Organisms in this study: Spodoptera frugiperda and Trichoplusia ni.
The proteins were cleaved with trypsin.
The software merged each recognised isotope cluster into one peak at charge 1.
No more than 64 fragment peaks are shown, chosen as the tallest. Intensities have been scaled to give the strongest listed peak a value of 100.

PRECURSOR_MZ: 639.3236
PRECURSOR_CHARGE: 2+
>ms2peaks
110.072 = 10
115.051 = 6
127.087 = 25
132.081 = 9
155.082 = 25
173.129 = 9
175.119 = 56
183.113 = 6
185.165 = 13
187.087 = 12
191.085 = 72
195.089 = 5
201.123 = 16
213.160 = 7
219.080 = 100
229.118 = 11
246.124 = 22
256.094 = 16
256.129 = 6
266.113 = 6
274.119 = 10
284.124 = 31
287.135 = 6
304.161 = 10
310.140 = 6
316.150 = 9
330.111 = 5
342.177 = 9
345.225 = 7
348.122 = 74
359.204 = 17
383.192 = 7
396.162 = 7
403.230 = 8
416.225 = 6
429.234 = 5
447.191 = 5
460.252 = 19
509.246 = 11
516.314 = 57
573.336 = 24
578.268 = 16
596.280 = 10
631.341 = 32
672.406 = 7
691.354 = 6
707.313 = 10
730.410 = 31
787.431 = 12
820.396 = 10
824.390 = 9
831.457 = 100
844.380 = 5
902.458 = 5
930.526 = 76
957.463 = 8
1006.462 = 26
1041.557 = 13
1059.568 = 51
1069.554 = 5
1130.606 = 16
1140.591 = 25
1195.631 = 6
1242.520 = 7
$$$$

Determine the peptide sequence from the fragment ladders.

Taking the precursor at m/z 639.3236 with its charge of 2+, we get a neutral mass of 1276.633 Da.

y-ion ladder, read starting at the C-terminus, from H2O plus a proton (19.018):
y1 175.119: +156.101 = R
y2 304.161: +129.042 = E
y3 403.230: +99.069 = V
y4 516.314: +113.084 = L/I
y5 631.341: +115.027 = D
y6 730.410: +99.069 = V
y7 831.457: +101.047 = T
y8 930.526: +99.069 = V
y9 1059.568: +129.042 = E
y10 1130.606: +71.038 = A
MH+ - last y ion: 147.03 = M(+15.99)

Start at 1.007 (a proton) and follow the b series from the N-terminus:
b2 219.080: +218.073 = a gap that may be A + M(+15.99), or M + S (this step gives no order)
b3 348.122: +129.042 = E
b4 447.191: +99.069 = V

The matched sequence, M(ox)AEVTVDLVER, has a theoretical mass of 1276.633 Da. The mass differences alone cannot distinguish L from I.

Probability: 0.99
Fragment ions: 155.082: b2-CH4SO; 173.129: int(VT-CO); 175.119: y1; 183.113: int(VT-H2O); 185.165: int(LV-CO); 191.085: a2; 201.123: int(VT); 213.160: int(LV); 219.080: b2; 229.118: int(EV); 284.124: b3-CH4SO; 287.135: y2-NH3; 304.161: y2; 316.150: int(TVD); 330.111: b3-H2O; 348.122: b3; 383.192: b4-CH4SO; 403.230: y3; 429.234: int(EVTV); 447.191: b4; 516.314: y4; 631.341: y5; 730.410: y6; 831.457: y7; 930.526: y8; 1041.557: y9-H2O; 1059.568: y9; 1130.606: y10